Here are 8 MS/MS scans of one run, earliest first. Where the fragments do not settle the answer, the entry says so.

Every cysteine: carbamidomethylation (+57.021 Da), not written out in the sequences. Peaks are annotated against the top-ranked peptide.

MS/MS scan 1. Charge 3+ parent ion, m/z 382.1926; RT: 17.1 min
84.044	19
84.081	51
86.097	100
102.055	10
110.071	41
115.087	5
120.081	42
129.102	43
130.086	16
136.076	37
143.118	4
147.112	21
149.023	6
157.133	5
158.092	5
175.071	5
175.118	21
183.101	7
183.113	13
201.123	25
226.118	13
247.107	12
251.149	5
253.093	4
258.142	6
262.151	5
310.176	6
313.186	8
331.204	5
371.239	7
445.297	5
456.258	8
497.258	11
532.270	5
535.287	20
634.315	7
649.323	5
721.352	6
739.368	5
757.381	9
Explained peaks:
m/z 84.044: a1
m/z 84.081: immonium K-NH3
m/z 86.097: immonium L/I
m/z 102.055: immonium E
m/z 110.071: immonium H
m/z 129.102: y1-H2O
m/z 130.086: y1-NH3
m/z 136.076: immonium Y
m/z 147.112: y1
m/z 247.107: a2
m/z 251.149: internal-LH
m/z 253.093: internal-HD
m/z 258.142: y2-H2O
m/z 739.368: y6-H2O
m/z 757.381: y6
Leading candidate: (pyro)-QYLHDKTEK - fairly confident, 90%
Precursor error: -0.1 ppm; Bonds covered: 2 of 8; Protein: UTP--glucose-1-phosphate uridylyltransferase (A0A3Q0KM39)

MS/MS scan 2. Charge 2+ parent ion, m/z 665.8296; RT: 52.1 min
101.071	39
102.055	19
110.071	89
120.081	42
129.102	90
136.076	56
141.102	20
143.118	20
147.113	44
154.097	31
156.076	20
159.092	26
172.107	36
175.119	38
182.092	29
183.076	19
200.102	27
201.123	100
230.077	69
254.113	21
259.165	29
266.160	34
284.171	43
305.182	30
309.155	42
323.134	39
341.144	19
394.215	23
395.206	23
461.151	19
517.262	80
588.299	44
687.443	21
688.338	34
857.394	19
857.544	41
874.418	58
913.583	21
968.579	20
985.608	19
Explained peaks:
m/z 101.071: a1
m/z 102.055: immonium E
m/z 110.071: immonium H
m/z 120.081: immonium F
m/z 129.102: y1-H2O
m/z 147.113: y1
m/z 159.092: immonium W
m/z 172.107: a2
m/z 182.092: b2-H2O
m/z 183.076: b2-NH3
m/z 200.102: b2
m/z 254.113: b3-NH3
m/z 266.160: y2-H2O
m/z 284.171: y2
m/z 341.144: b4-NH3
m/z 395.206: y3-NH3
m/z 688.338: y5
m/z 857.394: y6-NH3
m/z 874.418: y6
Leading candidate: QAASVWFEQHK - confident, 99%
Precursor error: -1.5 ppm; Bonds covered: 5 of 10; Protein: DIF_9 (Q1WMM8)

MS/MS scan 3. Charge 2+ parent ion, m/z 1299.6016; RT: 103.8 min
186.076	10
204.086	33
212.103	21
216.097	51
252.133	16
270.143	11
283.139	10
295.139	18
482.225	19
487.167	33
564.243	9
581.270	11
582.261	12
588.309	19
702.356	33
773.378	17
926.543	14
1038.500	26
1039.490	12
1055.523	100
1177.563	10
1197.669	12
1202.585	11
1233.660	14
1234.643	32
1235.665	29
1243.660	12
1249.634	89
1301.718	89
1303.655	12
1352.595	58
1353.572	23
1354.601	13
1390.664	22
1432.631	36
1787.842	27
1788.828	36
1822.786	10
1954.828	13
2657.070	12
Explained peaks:
m/z 216.097: b2
m/z 252.133: internal-PTA-H2O
m/z 270.143: internal-PTA
m/z 283.139: internal-PNA
m/z 482.225: internal-PTAPD
m/z 581.270: b6-H2O
m/z 588.309: y5
m/z 702.356: y6
m/z 773.378: y7
m/z 1038.500: y10-NH3
m/z 1055.523: y10
m/z 1202.585: y11
m/z 1303.655: y12
m/z 1390.664: y13
m/z 1787.842: y16
Leading candidate: NTNPTAPDPNWSTFPNAANAQNQK - fairly confident, 90%
Precursor error: -0.3 ppm; Bonds covered: 9 of 23; Protein: Quinolinate phosphoribosyltransferase [decarboxylating] (A0A5K4F3X5)

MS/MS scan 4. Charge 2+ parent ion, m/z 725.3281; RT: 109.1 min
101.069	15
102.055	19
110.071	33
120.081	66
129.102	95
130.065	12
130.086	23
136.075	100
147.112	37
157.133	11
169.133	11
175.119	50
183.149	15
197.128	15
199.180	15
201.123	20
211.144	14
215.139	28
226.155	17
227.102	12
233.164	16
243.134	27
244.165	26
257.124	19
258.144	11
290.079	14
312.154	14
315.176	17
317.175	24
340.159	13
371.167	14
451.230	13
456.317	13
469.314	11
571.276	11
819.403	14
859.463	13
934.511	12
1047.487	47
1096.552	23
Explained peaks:
m/z 102.055: a1
m/z 175.119: y1
m/z 290.079: b2
m/z 819.403: y6
m/z 1047.487: y8
Leading candidate: ECLPMECIEIR - fairly confident, 90%
Precursor error: -3.1 ppm; Bonds covered: 4 of 10; Protein: Serine protease 2 (SP2, V5UMR3)

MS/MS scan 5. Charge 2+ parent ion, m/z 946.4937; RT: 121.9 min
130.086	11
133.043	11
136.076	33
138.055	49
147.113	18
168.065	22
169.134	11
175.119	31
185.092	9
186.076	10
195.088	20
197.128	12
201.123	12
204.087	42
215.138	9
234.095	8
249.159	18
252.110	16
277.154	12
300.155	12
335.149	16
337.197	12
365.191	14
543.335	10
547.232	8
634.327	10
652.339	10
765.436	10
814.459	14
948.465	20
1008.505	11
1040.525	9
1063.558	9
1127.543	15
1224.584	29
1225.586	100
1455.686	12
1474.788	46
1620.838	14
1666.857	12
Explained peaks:
m/z 130.086: y1-NH3
m/z 147.113: y1
m/z 195.088: b2
m/z 234.095: b3-H2O
m/z 252.110: b3
m/z 337.197: a4
m/z 365.191: b4
m/z 634.327: b7-H2O
m/z 652.339: b7
m/z 765.436: b8
m/z 1008.505: b11-H2O
m/z 1040.525: y9
m/z 1127.543: y10
Leading candidate: HGGISSILSSSFQTTELK - fairly confident, 90%
Precursor error: +2.2 ppm; Bonds covered: 7 of 17; Protein: Serpin, putative (A0A3Q0KQJ9)

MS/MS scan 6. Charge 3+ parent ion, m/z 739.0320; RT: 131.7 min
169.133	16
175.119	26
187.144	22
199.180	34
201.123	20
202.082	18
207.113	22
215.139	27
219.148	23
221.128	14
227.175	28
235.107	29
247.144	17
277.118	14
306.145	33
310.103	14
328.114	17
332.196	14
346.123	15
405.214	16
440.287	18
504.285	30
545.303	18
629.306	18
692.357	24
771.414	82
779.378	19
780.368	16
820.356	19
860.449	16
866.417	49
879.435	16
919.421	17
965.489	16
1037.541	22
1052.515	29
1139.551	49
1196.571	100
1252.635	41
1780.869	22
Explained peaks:
m/z 328.114: b3-H2O
m/z 346.123: b3
m/z 629.306: y5
m/z 1196.571: y10
Leading candidate: EDTIFVSNLPQNIDHDVMK - tentative, 60%

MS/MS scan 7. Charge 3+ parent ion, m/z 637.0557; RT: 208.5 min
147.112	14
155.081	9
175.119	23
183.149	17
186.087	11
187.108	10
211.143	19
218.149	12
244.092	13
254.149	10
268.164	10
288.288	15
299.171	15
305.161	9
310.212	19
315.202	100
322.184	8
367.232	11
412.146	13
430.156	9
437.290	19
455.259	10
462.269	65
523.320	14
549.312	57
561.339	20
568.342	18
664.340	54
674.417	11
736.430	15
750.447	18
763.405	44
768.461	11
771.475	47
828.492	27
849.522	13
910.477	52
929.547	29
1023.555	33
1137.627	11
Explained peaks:
m/z 147.112: y1
m/z 155.081: internal-GP
m/z 183.149: internal-PL-CO
m/z 186.087: internal-GQ
m/z 187.108: internal-SV
m/z 211.143: internal-PL
m/z 218.149: y2
m/z 268.164: internal-GPL
m/z 299.171: internal-LGQ
m/z 310.212: internal-PLV
m/z 315.202: y3
m/z 367.232: internal-GPLV
m/z 455.259: b5
m/z 462.269: y4
m/z 561.339: y5
m/z 568.342: b6
m/z 674.417: y6
m/z 750.447: b8-H2O
m/z 768.461: b8
m/z 771.475: y7
m/z 828.492: y8
m/z 849.522: b9-H2O
m/z 929.547: y9
Leading candidate: VGLGQLISVITGPLVFPAK - confident, 99%
Precursor error: +0.2 ppm; Bonds covered: 12 of 18; Protein: HSac2 domain-containing protein (G4VTM0)
Likely interfering peptide: DQEGQDVLLFVDNIFR, charge 3, m/z 636.65; its peaks: y1 175.119, b2 244.092, y2 322.184, b4 430.156, y4 549.312, y5 664.340, y6 763.405, y7 910.477, y8 1023.555

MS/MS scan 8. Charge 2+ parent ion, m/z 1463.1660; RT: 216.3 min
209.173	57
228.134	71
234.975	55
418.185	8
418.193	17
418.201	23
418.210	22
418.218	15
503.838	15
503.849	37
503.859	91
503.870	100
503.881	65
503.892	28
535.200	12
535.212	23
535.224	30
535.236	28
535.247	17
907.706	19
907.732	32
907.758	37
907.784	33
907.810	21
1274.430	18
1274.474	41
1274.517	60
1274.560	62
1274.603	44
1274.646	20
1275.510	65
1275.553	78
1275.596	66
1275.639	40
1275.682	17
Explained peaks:
m/z 228.134: b2
m/z 535.224: y4
m/z 1274.560: y10
Leading candidate: NLTDEFLNAYEDILGNYYIENMDR - tentative, 60%

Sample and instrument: Sampled organism(s): Schistosoma mansoni. The proteins had been digested by trypsin.